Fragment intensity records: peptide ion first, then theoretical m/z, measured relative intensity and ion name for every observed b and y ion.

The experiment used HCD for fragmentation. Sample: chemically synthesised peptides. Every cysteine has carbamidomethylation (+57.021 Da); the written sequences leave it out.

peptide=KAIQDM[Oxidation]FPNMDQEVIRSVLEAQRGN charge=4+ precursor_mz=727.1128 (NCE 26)
<mz>133.061</mz><i>0.474</i> <y1>
<mz>190.082</mz><i>0.053</i> <y2>
<mz>200.139</mz><i>0.105</i> <b2>
<mz>313.223</mz><i>0.210</i> <b3>
<mz>346.183</mz><i>0.105</i> <y3>
<mz>352.176</mz><i>0.158</i> <b6++>
<mz>394.206</mz><i>0.105</i> <y7++>
<mz>425.710</mz><i>0.105</i> <b7++>
<mz>441.282</mz><i>0.105</i> <b4>
<mz>474.242</mz><i>0.158</i> <y4>
<mz>531.258</mz><i>0.210</i> <b9++>
<mz>545.279</mz><i>0.316</i> <y5>
<mz>556.309</mz><i>0.210</i> <b5>
<mz>565.307</mz><i>0.105</i> <y10++>
<mz>596.778</mz><i>0.210</i> <b10++>
<mz>621.849</mz><i>0.316</i> <y11++>
<mz>671.383</mz><i>0.579</i> <y12++>
<mz>673.992</mz><i>0.210</i> <b17+++>
<mz>674.322</mz><i>0.526</i> <y6>
<mz>686.013</mz><i>1.000</i> <y18+++>
<mz>703.344</mz><i>0.526</i> <b6>
<mz>735.905</mz><i>0.684</i> <y13++>
<mz>787.406</mz><i>0.579</i> <y7>
<mz>799.934</mz><i>0.737</i> <y14++>
<mz>850.413</mz><i>0.842</i> <b7>
<mz>857.448</mz><i>1.000</i> <y15++>
<mz>922.968</mz><i>0.316</i> <y16++>
<mz>979.989</mz><i>0.316</i> <y17++>
<mz>1028.516</mz><i>0.579</i> <y18++>
<mz>1060.019</mz><i>0.158</i> <b18++>
<mz>1061.508</mz><i>0.210</i> <b9>

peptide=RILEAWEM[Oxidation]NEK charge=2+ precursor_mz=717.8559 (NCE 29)
<mz>147.113</mz><i>0.400</i> <y1>
<mz>270.192</mz><i>0.060</i> <b2>
<mz>276.155</mz><i>0.220</i> <y2>
<mz>383.277</mz><i>0.160</i> <b3>
<mz>385.221</mz><i>0.060</i> <b6++>
<mz>390.198</mz><i>0.270</i> <y3>
<mz>449.743</mz><i>0.080</i> <b7++>
<mz>512.319</mz><i>0.440</i> <b4>
<mz>523.260</mz><i>0.100</i> <b8++>
<mz>537.234</mz><i>0.250</i> <y4>
<mz>580.282</mz><i>0.020</i> <b9++>
<mz>583.356</mz><i>0.450</i> <b5>
<mz>644.803</mz><i>0.140</i> <b10++>
<mz>666.276</mz><i>0.120</i> <y5>
<mz>769.436</mz><i>0.660</i> <b6>
<mz>852.356</mz><i>0.100</i> <y6>
<mz>898.478</mz><i>1.000</i> <b7>
<mz>923.393</mz><i>0.130</i> <y7>
<mz>1045.514</mz><i>0.350</i> <b8>
<mz>1052.435</mz><i>0.060</i> <y8>
<mz>1159.556</mz><i>0.220</i> <b9>
<mz>1165.519</mz><i>0.040</i> <y9>
<mz>1278.604</mz><i>0.050</i> <y10>
<mz>1288.599</mz><i>0.320</i> <b10>

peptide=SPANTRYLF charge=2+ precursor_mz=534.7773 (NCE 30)
<mz>166.086</mz><i>0.240</i> <y1>
<mz>185.092</mz><i>0.410</i> <b2>
<mz>256.129</mz><i>0.190</i> <b3>
<mz>279.170</mz><i>0.080</i> <y2>
<mz>314.164</mz><i>0.060</i> <b6++>
<mz>370.172</mz><i>0.060</i> <b4>
<mz>395.696</mz><i>0.140</i> <b7++>
<mz>452.238</mz><i>0.140</i> <b8++>
<mz>491.261</mz><i>0.740</i> <y8++>
<mz>598.335</mz><i>0.090</i> <y4>
<mz>627.321</mz><i>0.110</i> <b6>
<mz>699.382</mz><i>0.260</i> <y5>
<mz>790.384</mz><i>0.210</i> <b7>
<mz>813.425</mz><i>0.720</i> <y6>
<mz>884.462</mz><i>1.000</i> <y7>
<mz>903.468</mz><i>0.160</i> <b8>
<mz>981.515</mz><i>0.050</i> <y8>

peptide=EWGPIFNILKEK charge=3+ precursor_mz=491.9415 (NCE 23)
<mz>316.129</mz><i>0.010</i> <b2>
<mz>372.734</mz><i>0.040</i> <y6++>
<mz>446.269</mz><i>0.230</i> <y7++>
<mz>502.811</mz><i>0.060</i> <y8++>
<mz>517.334</mz><i>0.020</i> <y4>
<mz>551.337</mz><i>0.300</i> <y9++>
<mz>579.848</mz><i>1.000</i> <y10++>
<mz>672.887</mz><i>0.020</i> <y11++>
<mz>744.461</mz><i>0.010</i> <y6>
<mz>891.530</mz><i>0.020</i> <y7>

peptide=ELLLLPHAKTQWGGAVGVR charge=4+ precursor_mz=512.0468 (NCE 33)
<mz>175.119</mz><i>0.250</i> <y1>
<mz>215.642</mz><i>0.020</i> <y4++>
<mz>243.134</mz><i>0.120</i> <b2>
<mz>274.187</mz><i>0.020</i> <y2>
<mz>331.209</mz><i>0.330</i> <y3>
<mz>339.215</mz><i>0.010</i> <b9+++>
<mz>356.218</mz><i>0.020</i> <b3>
<mz>401.222</mz><i>0.030</i> <y8++>
<mz>430.277</mz><i>0.200</i> <y4>
<mz>456.249</mz><i>0.660</i> <y13+++>
<mz>488.600</mz><i>0.900</i> <y14+++>
<mz>501.314</mz><i>0.090</i> <y5>
<mz>526.295</mz><i>0.210</i> <y15+++>
<mz>558.336</mz><i>0.300</i> <y6>
<mz>563.990</mz><i>0.030</i> <y16+++>
<mz>579.823</mz><i>0.060</i> <y11++>
<mz>615.357</mz><i>1.000</i> <y7>
<mz>683.871</mz><i>0.490</i> <y13++>
<mz>732.397</mz><i>0.760</i> <y14++>
<mz>788.939</mz><i>0.080</i> <y15++>
<mz>801.437</mz><i>0.270</i> <y8>
<mz>929.495</mz><i>0.080</i> <y9>
<mz>1030.543</mz><i>0.170</i> <y10>
<mz>1158.638</mz><i>0.090</i> <y11>
<mz>1229.675</mz><i>0.100</i> <y12>

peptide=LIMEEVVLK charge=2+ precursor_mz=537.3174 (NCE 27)
<mz>147.113</mz><i>0.030</i> <y1>
<mz>227.175</mz><i>0.390</i> <b2>
<mz>260.197</mz><i>0.040</i> <y2>
<mz>358.216</mz><i>0.010</i> <b3>
<mz>359.265</mz><i>0.040</i> <y3>
<mz>424.233</mz><i>0.110</i> <y7++>
<mz>458.334</mz><i>0.030</i> <y4>
<mz>480.775</mz><i>0.030</i> <y8++>
<mz>587.376</mz><i>0.060</i> <y5>
<mz>716.419</mz><i>0.170</i> <y6>
<mz>847.459</mz><i>1.000</i> <y7>
<mz>960.543</mz><i>0.070</i> <y8>

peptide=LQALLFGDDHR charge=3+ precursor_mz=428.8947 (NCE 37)
<mz>156.593</mz><i>0.020</i> <y2++>
<mz>175.119</mz><i>0.240</i> <y1>
<mz>214.106</mz><i>0.020</i> <y3++>
<mz>242.150</mz><i>0.170</i> <b2>
<mz>271.620</mz><i>0.020</i> <y4++>
<mz>300.130</mz><i>0.030</i> <y5++>
<mz>312.178</mz><i>1.000</i> <y2>
<mz>313.187</mz><i>0.330</i> <b3>
<mz>373.664</mz><i>0.050</i> <y6++>
<mz>426.271</mz><i>0.030</i> <b4>
<mz>427.205</mz><i>0.110</i> <y3>
<mz>542.232</mz><i>0.040</i> <y4>
<mz>599.253</mz><i>0.300</i> <y5>
<mz>746.322</mz><i>0.250</i> <y6>
<mz>859.406</mz><i>0.080</i> <y7>
<mz>972.490</mz><i>0.020</i> <y8>

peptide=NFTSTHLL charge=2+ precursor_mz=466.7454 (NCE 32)
<mz>132.102</mz><i>0.280</i> <y1>
<mz>245.186</mz><i>0.160</i> <y2>
<mz>262.119</mz><i>0.290</i> <b2>
<mz>336.190</mz><i>0.030</i> <y6++>
<mz>363.166</mz><i>0.090</i> <b3>
<mz>382.245</mz><i>0.630</i> <y3>
<mz>483.293</mz><i>0.270</i> <y4>
<mz>570.325</mz><i>0.600</i> <y5>
<mz>671.372</mz><i>1.000</i> <y6>
<mz>818.441</mz><i>0.070</i> <y7>

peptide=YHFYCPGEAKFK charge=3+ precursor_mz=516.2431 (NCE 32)
<mz>147.113</mz><i>0.100</i> <y1>
<mz>247.160</mz><i>0.040</i> <y4++>
<mz>294.181</mz><i>0.260</i> <y2>
<mz>301.130</mz><i>1.000</i> <b2>
<mz>306.134</mz><i>0.020</i> <b4++>
<mz>386.150</mz><i>0.070</i> <b5++>
<mz>388.719</mz><i>0.530</i> <y7++>
<mz>422.276</mz><i>0.130</i> <y3>
<mz>448.198</mz><i>0.860</i> <b3>
<mz>463.187</mz><i>0.020</i> <b7++>
<mz>468.734</mz><i>0.140</i> <y8++>
<mz>493.313</mz><i>0.380</i> <y4>
<mz>550.266</mz><i>0.020</i> <y9++>
<mz>611.261</mz><i>0.400</i> <b4>
<mz>622.356</mz><i>0.260</i> <y5>
<mz>623.800</mz><i>0.070</i> <y10++>
<mz>679.377</mz><i>0.540</i> <y6>
<mz>692.329</mz><i>0.050</i> <y11++>
<mz>771.292</mz><i>0.380</i> <b5>
<mz>776.430</mz><i>0.920</i> <y7>
<mz>925.366</mz><i>0.040</i> <b7>
<mz>936.461</mz><i>0.100</i> <y8>
<mz>1054.409</mz><i>0.010</i> <b8>
<mz>1099.524</mz><i>0.020</i> <y9>
<mz>1125.446</mz><i>0.020</i> <b9>